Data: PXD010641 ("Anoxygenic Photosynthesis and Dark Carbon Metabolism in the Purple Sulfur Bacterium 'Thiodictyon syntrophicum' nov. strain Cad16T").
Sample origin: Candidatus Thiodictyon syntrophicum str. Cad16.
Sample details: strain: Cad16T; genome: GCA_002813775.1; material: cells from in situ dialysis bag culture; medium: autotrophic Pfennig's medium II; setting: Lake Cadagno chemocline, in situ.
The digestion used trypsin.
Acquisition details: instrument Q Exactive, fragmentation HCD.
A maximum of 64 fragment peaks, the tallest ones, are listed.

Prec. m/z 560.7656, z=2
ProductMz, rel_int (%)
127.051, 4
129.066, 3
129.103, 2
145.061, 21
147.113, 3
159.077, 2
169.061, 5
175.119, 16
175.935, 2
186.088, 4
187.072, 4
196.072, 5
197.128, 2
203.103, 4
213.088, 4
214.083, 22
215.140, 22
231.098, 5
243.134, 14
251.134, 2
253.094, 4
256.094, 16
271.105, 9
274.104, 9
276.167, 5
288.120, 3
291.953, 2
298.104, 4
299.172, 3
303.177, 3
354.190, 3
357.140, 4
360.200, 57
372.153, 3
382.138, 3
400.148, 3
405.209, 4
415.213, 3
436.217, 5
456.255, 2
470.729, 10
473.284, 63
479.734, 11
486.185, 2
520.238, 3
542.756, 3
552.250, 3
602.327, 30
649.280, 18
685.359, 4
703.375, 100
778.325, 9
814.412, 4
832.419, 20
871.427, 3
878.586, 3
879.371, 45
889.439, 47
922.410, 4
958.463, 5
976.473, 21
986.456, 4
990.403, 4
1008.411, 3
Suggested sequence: GSSGETELGQR - 99%
Modifications: none
Chemical formula: C43H73N15O20
Calculated mass: 1119.5156 Da
Precursor mass error: +0.9 ppm
Bonds covered: 9 of 10
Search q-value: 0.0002
Protein match: Uncharacterized protein (THSYN_15195, A0A2K8U9A5)
Protein positions: 152-162
Peak annotations: y6 (703.375), y4 (473.284), y3 (360.200), y8 (889.439), y5 (602.327), b3-H2O (214.083), b2 (145.061), y9 (976.473), y7 (832.419), int. SGE-H2O (256.094), y1 (175.119), y9-H2O(2+) (479.734), int. SGE (274.104), b4-H2O (271.105), int. ET (231.098), y9-H2O (958.463), int. GE-H2O (169.061), y8-H2O(2+) (436.217), int. ET-CO (203.103), int. ET-H2O (213.088), y6-H2O (685.359), int. GE (187.072), b2-H2O (127.051), y7-H2O (814.412), int. GQ (186.088), int. LGQ (299.172), y8-H2O (871.427), y2 (303.177), parent-NH3(2+) (552.250), int. GET (288.120), b5-H2O (400.148), int. GE-CO (159.077), y4-NH3 (456.255)
Probable second peptide in the scan: LETEEDETR (2+), giving b2 (243.134), y2 (276.167), y3 (405.209), y4 (520.238), y5 (649.280), y6 (778.325), y7 (879.371), y8 (1008.411)